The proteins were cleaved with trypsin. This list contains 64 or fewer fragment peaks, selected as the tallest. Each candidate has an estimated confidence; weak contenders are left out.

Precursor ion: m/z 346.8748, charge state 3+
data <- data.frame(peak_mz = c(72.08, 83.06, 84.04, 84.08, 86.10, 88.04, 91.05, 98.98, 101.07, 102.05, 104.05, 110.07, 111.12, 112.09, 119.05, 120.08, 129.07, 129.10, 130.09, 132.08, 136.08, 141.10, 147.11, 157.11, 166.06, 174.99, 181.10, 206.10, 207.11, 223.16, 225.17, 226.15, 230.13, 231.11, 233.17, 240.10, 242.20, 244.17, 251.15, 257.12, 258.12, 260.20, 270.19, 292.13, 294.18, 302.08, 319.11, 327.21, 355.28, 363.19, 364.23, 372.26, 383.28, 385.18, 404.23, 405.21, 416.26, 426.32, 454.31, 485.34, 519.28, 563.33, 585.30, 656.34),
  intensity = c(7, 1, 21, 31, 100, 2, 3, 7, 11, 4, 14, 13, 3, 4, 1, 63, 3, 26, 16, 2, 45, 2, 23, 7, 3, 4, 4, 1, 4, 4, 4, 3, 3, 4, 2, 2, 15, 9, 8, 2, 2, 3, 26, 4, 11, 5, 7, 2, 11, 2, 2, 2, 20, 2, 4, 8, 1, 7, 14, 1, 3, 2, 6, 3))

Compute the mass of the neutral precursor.
Computed: 1037.603 Da. Method: (m/z − 1.00728) × 3.

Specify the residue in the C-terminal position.
It is lysine (K).

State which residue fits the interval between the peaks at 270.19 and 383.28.
The two peaks differ by 113.09; this matches leucine or isoleucine (L/I), residue mass 113.08.

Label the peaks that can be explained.
147.11 (y1 +K); 294.18 (y2 +F); 585.30 (y4 +YQ); 656.34 (y5 +A); 270.19 (b2 +RI); 383.28 (b3 +I); 454.31 (b4 +A); 129.10 (y1-H2O); 130.09 (y1-NH3); 404.23 (y3-H2O); 405.21 (y3-NH3); 242.20 (a2); 355.28 (a3); 426.32 (a4); 292.13 (internal YQ); 84.04 (imm(Q-NH3)); 84.08 (imm(K-NH3)); 86.10 (imm(L/I)); 101.07 (imm(Q)); 112.09 (imm(R-NH3)); 120.08 (imm(F)); 136.08 (imm(Y))

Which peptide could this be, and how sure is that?
RIIAYQFK
ID confidence: 0.99